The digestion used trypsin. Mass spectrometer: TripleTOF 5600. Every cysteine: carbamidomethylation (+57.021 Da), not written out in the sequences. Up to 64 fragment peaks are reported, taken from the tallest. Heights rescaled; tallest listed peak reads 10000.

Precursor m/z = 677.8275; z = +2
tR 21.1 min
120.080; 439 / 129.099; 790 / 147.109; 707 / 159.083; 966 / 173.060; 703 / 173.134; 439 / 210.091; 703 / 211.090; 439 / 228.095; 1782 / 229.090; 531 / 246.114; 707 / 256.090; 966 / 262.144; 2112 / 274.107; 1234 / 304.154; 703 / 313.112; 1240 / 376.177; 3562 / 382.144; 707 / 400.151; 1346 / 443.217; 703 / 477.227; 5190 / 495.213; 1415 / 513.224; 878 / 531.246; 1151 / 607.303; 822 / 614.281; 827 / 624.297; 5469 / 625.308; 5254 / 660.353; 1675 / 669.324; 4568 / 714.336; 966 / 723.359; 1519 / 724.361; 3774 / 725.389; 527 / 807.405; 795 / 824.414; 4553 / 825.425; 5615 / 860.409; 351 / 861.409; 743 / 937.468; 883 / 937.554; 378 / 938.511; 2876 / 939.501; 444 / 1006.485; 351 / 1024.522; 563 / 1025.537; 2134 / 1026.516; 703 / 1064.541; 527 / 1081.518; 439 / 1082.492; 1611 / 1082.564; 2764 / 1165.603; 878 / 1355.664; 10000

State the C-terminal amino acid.
K, lysine.

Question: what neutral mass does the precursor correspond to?
Mass (neutral) 1353.640 Da, computed as (m/z − 1.00728) × 2.

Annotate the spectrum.
262.144,y2 +DK
376.177,y3 +N
477.227,y4 +T
624.297,y5 +F
723.359,y6 +V
824.414,y7 +T
1024.522,y9 +SL
274.107,b3 +DGT
531.246,b6 +GSL
1064.541,y10-NH3
256.090,b3-H2O
313.112,b4-H2O
400.151,b5-H2O
513.224,b6-H2O
614.281,b7-H2O
860.409,b9-H2O
669.324,precursor-NH3++
120.080,imm F

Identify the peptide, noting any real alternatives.
1. DGTGSLTVFTNDK, probability 0.99

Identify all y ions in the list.
y2, y3, y4, y5, y6, y7 and y9.

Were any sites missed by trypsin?
Zero missed sites.

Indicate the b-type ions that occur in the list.
b3 and b6.

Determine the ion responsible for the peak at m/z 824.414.
The identity of the m/z 824.414 peak is y7: the last 7 residues (TVFTNDK), charge 1+.